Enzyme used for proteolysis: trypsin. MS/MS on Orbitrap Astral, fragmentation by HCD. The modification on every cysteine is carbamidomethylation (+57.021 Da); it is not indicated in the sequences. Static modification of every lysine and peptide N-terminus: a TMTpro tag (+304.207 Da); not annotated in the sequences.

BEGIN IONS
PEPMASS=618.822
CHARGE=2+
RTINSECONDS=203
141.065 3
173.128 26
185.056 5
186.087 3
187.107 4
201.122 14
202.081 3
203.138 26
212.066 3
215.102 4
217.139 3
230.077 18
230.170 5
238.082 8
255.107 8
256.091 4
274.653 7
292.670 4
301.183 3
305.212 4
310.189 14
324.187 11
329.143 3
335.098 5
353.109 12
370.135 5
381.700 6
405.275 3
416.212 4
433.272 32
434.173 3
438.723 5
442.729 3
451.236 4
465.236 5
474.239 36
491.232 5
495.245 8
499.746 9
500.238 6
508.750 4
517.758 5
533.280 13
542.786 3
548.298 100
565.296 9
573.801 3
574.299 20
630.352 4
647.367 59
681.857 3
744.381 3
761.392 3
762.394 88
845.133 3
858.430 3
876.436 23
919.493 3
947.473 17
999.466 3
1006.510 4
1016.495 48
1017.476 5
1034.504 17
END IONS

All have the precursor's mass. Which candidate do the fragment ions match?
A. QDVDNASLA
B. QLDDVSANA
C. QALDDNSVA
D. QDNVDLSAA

A (QDVDNASLA). b and y ions with a match: 8 for A, 1 for B, 1 for C and 3 for D.

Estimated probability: 0.99
Marked peaks:
| m/z | ion |
|---|---|
| 173.13 | int SL-CO |
| 186.09 | int NA |
| 187.11 | int DV-CO |
| 201.12 | int SL |
| 202.08 | int DN-CO |
| 203.14 | y(2) |
| 215.10 | int DV |
| 230.08 | int DN |
| 305.21 | intact tag |
| 329.14 | int VDN |
| 405.28 | a(1) |
| 433.27 | b(1) |
| 548.30 | b(2) |
| 647.37 | b(3) |
| 744.38 | b(4)-H2O |
| 762.39 | b(4) |
| 858.43 | b(5)-H2O |
| 876.44 | b(5) |
| 947.47 | b(6) |
| 1006.51 | a(7) |
| 1016.50 | b(7)-H2O |
| 1017.48 | b(7)-NH3 |
| 1034.50 | b(7) |